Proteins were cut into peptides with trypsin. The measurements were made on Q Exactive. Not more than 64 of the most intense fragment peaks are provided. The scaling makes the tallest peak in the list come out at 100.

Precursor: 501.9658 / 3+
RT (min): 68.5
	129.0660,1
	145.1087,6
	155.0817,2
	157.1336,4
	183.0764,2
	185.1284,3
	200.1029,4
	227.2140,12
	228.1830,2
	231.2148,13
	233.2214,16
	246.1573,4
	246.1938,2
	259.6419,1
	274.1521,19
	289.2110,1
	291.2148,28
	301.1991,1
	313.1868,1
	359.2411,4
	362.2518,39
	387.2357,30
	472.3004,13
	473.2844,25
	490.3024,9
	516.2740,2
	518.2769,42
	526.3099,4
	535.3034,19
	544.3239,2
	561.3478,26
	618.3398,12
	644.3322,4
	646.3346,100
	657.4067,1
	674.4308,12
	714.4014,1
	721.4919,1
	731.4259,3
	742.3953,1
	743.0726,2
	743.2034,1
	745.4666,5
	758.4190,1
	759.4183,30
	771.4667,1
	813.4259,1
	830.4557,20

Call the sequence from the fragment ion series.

The precursor ion (m/z 501.9658, charge 3+) has a neutral mass of 1502.876 Da.

The y ladder begins at 19.018 (water plus a proton) and is read from the C-terminus:
y1 291.2148: +272.1970 = K(+144.10)
y2 362.2518: +71.0370 = A
y4 561.3478: +199.0960 = possibly A + Q (order not shown)
y5 674.4308: +113.0830 = L/I
y6 745.4666: +71.0358 = A
Going from the last y ion to the whole peptide (MH+): 758.42 = an unassigned stretch

Here is the b series, read from the N-terminus and starting from a proton (1.007):
b1 274.1521: +273.1448 = E with the terminal +144.10
b2 387.2357: +113.0836 = L/I
b3 518.2769: +131.0412 = M
b4 646.3346: +128.0577 = Q
b5 759.4183: +113.0837 = L/I
b6 830.4557: +71.0374 = A

From these steps alone: [iTRAQ4plex]-ELMQLAL<gap 199.0960>AK[iTRAQ4plex]. Each L may be isoleucine.

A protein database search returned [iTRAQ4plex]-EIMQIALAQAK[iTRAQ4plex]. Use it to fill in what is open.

Gap 199.0960 -> AQ (199.096)
The whole peptide comes to 1502.873 Da, against 1502.876 measured.

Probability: 0.99
Interpreted peaks:
m/z 145.1087: intact tag
m/z 157.1336: internal IA-28
m/z 185.1284: internal IA
m/z 200.1029: internal AQ
m/z 246.1573: a1
m/z 274.1521: b1
m/z 291.2148: y1
m/z 313.1868: internal QIA
m/z 359.2411: a2
m/z 362.2518: y2
m/z 387.2357: b2
m/z 472.3004: y3-18
m/z 473.2844: y3-17
m/z 518.2769: b3
m/z 544.3239: y4-17
m/z 561.3478: y4
m/z 618.3398: a4
m/z 646.3346: b4
m/z 657.4067: y5-17
m/z 674.4308: y5
m/z 731.4259: a5
m/z 742.3953: b5-17
m/z 745.4666: y6
m/z 759.4183: b5
m/z 813.4259: b6-17
m/z 830.4557: b6